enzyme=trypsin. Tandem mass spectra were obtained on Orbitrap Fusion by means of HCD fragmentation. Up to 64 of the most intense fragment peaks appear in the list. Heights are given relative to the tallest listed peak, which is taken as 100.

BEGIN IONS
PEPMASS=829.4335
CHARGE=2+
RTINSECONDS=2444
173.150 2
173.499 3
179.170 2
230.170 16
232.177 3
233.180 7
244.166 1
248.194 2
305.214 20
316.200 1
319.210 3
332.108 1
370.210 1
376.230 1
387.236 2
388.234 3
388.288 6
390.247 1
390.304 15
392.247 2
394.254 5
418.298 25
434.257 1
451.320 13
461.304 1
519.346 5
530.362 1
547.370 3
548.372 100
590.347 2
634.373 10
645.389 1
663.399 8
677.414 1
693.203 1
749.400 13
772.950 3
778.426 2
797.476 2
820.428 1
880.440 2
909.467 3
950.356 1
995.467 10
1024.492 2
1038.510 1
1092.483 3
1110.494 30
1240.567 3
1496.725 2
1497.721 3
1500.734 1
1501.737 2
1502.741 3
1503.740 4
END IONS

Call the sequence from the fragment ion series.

The 2+ precursor at m/z 829.4335 corresponds to a neutral mass of 1656.852 Da.

From a start of water plus a proton (19.018), the y ions read from the C-terminal end:
y1 451.320: +432.302 = K(+304.21)
y2 548.372: +97.052 = P
y3 663.399: +115.027 = D
y4 778.426: +115.027 = D
y5 909.467: +131.041 = M
y6 1024.492: +115.025 = D
y8 1240.567: +216.075 = a gap that could be D + T, or E + S
MH+ minus the last y ion: 417.29 = L/I with the terminal +304.21

For the b series, read from the N-terminus and start from a proton (1.007):
b1 418.298: +417.291 = L/I with the terminal +304.21
b2 519.346: +101.048 = T
b3 634.373: +115.027 = D
b4 749.400: +115.027 = D
b5 880.440: +131.040 = M
b6 995.467: +115.027 = D
b7 1110.494: +115.027 = D
Step from the last b ion to MH+ less water: 529.36 = a gap that could be K(+304.21) + P

The spectrum is assigned to [+304.2071]-ITDDMDDPK[+304.2071], calculated mass 1656.853 Da. These steps cannot tell L from I.

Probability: 0.99
Fragment matches: y1 = 451.320, y2 = 548.372, y3 = 663.399, y4 = 778.426, y5 = 909.467, y6 = 1024.492, y8 = 1240.567, b1 = 418.298, b2 = 519.346, b3 = 634.373, b4 = 749.400, b5 = 880.440, b6 = 995.467, b7 = 1110.494, y2-H2O = 530.362, y3-H2O = 645.389, b7-H2O = 1092.483, a1 = 390.304, precursor-H2O++ = 820.428, int(TDD) = 332.108, whole tag = 305.214